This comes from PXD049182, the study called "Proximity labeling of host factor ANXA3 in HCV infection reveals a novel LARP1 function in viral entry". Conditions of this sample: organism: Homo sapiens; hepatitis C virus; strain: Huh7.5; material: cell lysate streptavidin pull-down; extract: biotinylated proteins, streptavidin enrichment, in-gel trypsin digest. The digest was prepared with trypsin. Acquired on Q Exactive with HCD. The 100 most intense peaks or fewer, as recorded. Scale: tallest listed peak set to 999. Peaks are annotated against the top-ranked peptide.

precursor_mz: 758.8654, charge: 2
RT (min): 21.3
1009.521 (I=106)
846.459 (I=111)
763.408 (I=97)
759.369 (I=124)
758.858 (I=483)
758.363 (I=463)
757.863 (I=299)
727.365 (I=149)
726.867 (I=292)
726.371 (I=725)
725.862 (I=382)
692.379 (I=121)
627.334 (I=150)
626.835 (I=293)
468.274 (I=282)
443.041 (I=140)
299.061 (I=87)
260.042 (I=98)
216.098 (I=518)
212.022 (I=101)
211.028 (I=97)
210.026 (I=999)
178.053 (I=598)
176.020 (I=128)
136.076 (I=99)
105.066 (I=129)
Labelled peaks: 692.379: y5; 763.408: y6 +A; 1009.521: y8 +VM[+15.9949]; 216.098: b2 +SQ; 846.459: y7-CH4SO; 726.867: precursor-CH4SO++; 758.858: precursor++; 136.076: imm(Y); 727.365: precursor-CH4SO++ iso1
Peptide call: SQYEVM[+15.9949]AEQNR[+10.0083]K[+8.0142]
ID confidence: 85%
Precursor error: +3.7 ppm | Bond coverage: 4 of 11 | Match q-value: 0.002